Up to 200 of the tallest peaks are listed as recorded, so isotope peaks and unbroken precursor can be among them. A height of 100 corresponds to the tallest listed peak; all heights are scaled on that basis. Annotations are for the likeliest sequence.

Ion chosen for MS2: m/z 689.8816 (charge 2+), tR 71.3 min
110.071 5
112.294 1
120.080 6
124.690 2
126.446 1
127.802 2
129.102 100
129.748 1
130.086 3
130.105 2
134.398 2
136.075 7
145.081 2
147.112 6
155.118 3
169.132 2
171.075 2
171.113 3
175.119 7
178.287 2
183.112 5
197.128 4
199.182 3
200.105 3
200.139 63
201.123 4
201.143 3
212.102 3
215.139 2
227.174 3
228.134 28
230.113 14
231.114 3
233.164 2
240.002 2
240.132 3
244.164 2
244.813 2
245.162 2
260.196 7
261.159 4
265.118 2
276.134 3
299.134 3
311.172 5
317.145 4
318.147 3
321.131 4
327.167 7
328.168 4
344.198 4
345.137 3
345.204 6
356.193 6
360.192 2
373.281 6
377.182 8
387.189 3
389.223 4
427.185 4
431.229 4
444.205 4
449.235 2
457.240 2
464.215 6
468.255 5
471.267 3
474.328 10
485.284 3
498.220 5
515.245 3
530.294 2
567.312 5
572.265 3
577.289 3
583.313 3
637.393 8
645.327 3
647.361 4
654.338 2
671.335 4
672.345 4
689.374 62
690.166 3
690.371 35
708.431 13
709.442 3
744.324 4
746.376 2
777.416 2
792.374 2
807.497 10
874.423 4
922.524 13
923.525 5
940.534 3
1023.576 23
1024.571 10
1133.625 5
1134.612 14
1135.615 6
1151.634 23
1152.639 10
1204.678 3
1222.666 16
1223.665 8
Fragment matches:
a1: 129.10
a2: 200.14
b2: 228.13
y10: 1151.63
y9: 1023.58
y11: 1222.67
y10-NH3: 1134.61
internal QT: 230.11
y8: 922.52
y6: 708.43
y7: 807.50
y10 M+1: 1152.64
y4: 474.33
y9 M+1: 1024.57
y5: 637.39
y11 M+1: 1223.67
y2: 260.20
imm(Y): 136.08
y10-NH3 M+1: 1135.62
y3: 373.28
b3: 356.19
y1: 147.11
y10-H2O²⁺: 567.31
y10-H2O: 1133.63
y8 M+1: 923.53
b6: 671.34
internal TL-H2O: 197.13
a2 M+1: 201.14
internal QT-H2O: 212.10
internal LI: 227.17
internal TDVA: 387.19
y1-NH3: 130.09
internal LI-CO: 199.18
internal QT M+1: 231.11
b5: 572.27
internal VA: 171.11
b4: 457.24
a1 M+1: 130.11
internal YT: 265.12
internal TL: 215.14
Putative peptide: [Carbamidomethyl]-VAQTDVAYTLIK [0.80]; alternatively something else [0.20]
Neutral mass: 1377.749 Da

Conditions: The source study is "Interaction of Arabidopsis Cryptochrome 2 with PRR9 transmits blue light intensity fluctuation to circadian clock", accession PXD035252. The analysed material came from Arabidopsis thaliana. The study asks how blue light intensity reaches the Arabidopsis circadian clock, showing that CRY2 binds the clock protein PRR9 and limits its phosphorylation. Immunoprecipitation-mass spectrometry of PRR9-GFP from blue-light-exposed transgenic seedlings, in biological replicates, was used to map in vivo PRR9 phosphorylation sites. Experimental condition: genotype: PRR9:PRR9-GFP transgenic; material: seedlings; treatment: blue light 40 µmol m-2 s-1; time: 5 h blue light from ZT0 (ZT5); medium: MS medium with 3% sucrose; extract: GFP-Trap immunoprecipitation of PRR9-GFP, on-bead trypsin digest. Peptides were generated by digestion with trypsin. Acquisition: HCD on Orbitrap Fusion Lumos.